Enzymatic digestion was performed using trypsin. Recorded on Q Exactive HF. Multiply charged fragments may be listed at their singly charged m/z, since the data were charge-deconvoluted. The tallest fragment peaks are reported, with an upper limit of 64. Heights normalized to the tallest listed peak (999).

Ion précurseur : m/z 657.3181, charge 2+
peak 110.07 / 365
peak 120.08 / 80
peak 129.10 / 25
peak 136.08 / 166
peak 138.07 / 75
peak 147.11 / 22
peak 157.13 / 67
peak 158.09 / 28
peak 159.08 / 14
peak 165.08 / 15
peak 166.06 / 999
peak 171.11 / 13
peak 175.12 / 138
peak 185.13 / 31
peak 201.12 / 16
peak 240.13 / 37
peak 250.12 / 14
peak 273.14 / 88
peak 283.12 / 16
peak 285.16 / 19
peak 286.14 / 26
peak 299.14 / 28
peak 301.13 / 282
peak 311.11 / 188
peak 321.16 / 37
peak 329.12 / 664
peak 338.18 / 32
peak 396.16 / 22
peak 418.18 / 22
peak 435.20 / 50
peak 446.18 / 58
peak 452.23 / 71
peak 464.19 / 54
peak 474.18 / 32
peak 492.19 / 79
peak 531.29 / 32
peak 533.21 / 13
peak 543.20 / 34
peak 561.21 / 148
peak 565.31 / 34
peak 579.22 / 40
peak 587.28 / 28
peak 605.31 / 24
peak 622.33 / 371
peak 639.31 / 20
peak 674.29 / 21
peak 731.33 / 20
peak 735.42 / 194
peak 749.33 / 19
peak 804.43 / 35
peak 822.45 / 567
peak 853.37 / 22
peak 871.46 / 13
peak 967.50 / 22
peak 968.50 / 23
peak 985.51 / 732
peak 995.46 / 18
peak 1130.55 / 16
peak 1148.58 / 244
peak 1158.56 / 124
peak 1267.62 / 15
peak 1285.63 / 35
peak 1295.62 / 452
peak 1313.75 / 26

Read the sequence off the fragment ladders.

The precursor has m/z 657.3181 and charge 2+, which gives a neutral mass of 1312.622 Da.

y series, read from the C-terminus, starting from water plus a proton (19.018):
y1 175.12: +156.10 = R
y2 338.18: +163.06 = Y
y3 452.23: +114.05 = N
y4 565.31: +113.08 = L/I
y5 622.33: +57.02 = G
y6 735.42: +113.09 = L/I
y7 822.45: +87.03 = S
y8 985.51: +163.06 = Y
y9 1148.58: +163.07 = Y
Intact peptide (MH+) less the final y ion: 165.05 = H with the terminal +27.99

With a proton (1.007) as the starting point, the b ladder from the N-terminus reads:
b1 166.06: +165.05 = H with the terminal +27.99
b2 329.12: +163.06 = Y
b3 492.19: +163.07 = Y
b4 579.22: +87.03 = S
b6 749.33: +170.11 = perhaps A + V, or G + L/I (order unknown)

The peptide [Formyl]-HYYSIGINYR is the match, with a theoretical mass of 1312.620 Da. Telling L from I takes more than these masses.

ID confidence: 90%
Peak identities:
110.07,H immonium
136.08,Y immonium
138.07,a1+
158.09,y1-NH3+
166.06,b1+
171.11,IG internal
175.12,y1+
201.12,SI internal
285.16,GIN internal
301.13,a2+
311.11,b2-H2O+
321.16,y2-NH3+
329.12,b2+
338.18,y2+
435.20,y3-NH3+
452.23,y3+
464.19,a3+
474.18,b3-H2O+
492.19,b3+
561.21,b4-H2O+
565.31,y4+
579.22,b4+
605.31,y5-NH3+
622.33,y5+
674.29,b5-H2O+
735.42,y6+
749.33,b6+
822.45,y7+
967.50,y8-H2O+
968.50,y8-H2O+ isotope
985.51,y8+
1148.58,y9+